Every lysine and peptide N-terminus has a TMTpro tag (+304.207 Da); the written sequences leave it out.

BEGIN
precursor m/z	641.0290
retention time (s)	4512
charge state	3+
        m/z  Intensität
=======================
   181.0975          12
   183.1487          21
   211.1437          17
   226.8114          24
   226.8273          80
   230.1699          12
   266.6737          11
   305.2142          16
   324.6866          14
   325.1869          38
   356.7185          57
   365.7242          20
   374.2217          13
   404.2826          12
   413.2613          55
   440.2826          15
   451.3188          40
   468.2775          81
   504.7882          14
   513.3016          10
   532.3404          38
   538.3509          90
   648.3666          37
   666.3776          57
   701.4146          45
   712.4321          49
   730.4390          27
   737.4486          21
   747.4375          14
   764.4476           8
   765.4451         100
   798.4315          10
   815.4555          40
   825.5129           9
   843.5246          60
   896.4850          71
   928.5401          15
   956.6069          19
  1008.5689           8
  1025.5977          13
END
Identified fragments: {"451.32": "y1", "538.35": "y2", "701.41": "y3", "815.46": "y4", "928.54": "y5", "1025.60": "y6", "513.30": "y6++", "468.28": "b1", "666.38": "b3", "765.45": "b4", "896.49": "b5", "798.43": "y4-NH3", "1008.57": "y6-NH3", "504.79": "y6-NH3++", "648.37": "b3-H2O", "747.44": "b4-H2O", "440.28": "a1", "737.45": "a4", "183.15": "int. PL-CO", "211.14": "int. PL", "325.19": "int. PLN", "305.21": "intact tag"}
Top hit: YPTVMPLNYSK
Posterior probability: 99%
Not ruled out: none
Modified residues: only the fixed ones; Chemical formula: C77[13C]14H143N15[15N]4O23S; Calculated mass: 1920.0676 Da; Precursor error: -1.3 ppm; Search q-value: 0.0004; Protein: SH3b domain-containing protein (Bd0886, Q6MPG8); Protein positions: 395-405

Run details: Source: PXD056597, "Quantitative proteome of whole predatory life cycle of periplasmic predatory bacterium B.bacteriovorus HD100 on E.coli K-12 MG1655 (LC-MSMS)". Biological source: Bdellovibrio bacteriovorus HD100. Experimental condition: strain: HD100 and K-12 MG1655; material: cell pellet; genotype: wild type; medium: Ca/HEPES buffer. Peptides were generated by digestion with trypsin. Instrument used: Orbitrap Fusion Lumos.